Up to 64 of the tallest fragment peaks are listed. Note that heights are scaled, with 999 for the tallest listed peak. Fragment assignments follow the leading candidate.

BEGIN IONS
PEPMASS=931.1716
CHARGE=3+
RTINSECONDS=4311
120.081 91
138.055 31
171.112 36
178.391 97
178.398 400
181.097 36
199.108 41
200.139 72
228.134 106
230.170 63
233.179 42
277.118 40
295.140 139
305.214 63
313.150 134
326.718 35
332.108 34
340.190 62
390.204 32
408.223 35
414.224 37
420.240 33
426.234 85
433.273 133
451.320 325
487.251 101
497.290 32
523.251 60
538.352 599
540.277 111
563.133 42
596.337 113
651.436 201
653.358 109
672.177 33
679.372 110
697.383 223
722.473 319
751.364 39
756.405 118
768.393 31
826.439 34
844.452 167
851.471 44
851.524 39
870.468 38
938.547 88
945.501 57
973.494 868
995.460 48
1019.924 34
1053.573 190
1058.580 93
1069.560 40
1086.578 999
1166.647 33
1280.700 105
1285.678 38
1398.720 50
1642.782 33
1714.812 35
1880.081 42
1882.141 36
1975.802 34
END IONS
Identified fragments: 120.081 -> Imm-F; 171.112 -> internal-PT-CO; 181.097 -> internal-PT-H2O; 199.108 -> internal-PT; 200.139 -> internal-NL-CO; 228.134 -> internal-NL; 277.118 -> internal-FE; 295.140 -> internal-PTN-H2O; 305.214 -> whole tag; 313.150 -> internal-PTN; 332.108 -> internal-DSE; 390.204 -> internal-FEL; 426.234 -> internal-LPTN; 433.273 -> b1; 451.320 -> y1; 487.251 -> internal-FELP; 538.352 -> y2; 540.277 -> internal-PTNLN; 596.337 -> b2; 651.436 -> y3; 653.358 -> internal-PTNLNI; 679.372 -> b3-H2O; 697.383 -> b3; 722.473 -> y4; 826.439 -> b4-H2O; 844.452 -> b4; 938.547 -> y6; 945.501 -> a5; 973.494 -> b5; 1053.573 -> y7; 1058.580 -> a6; 1069.560 -> b6-NH3; 1086.578 -> b6; 1166.647 -> y8; 1280.700 -> y9; 1398.720 -> b9
Possible sequences: {"[+304.2071]-QYTFELPTNLNIDSEALSK[+304.2071]": "99%"}
Chemical formula: C113[13C]14H201N25[15N]4O40 | Monoisotopic mass: 2790.4937 Da | Error: -0.3 ppm | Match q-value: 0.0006 | From protein: ATP-dependent helicase FUN30 (FUN30, P31380) | Position in protein: 182-200 | Measured neutral mass: 2790.493 Da | Order taken from the database: P7-N9, S14-E15

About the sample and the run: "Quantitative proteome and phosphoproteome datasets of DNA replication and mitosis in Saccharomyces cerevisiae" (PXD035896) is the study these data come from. The sample was taken from Saccharomyces cerevisiae. Experimental condition: strain: W303; material: cells; genotype: wild type; medium: YEPD (yeast extract, peptone, glucose); method: TMT isobaric labelling. Protease used: trypsin. The peptide ions were fragmented by HCD.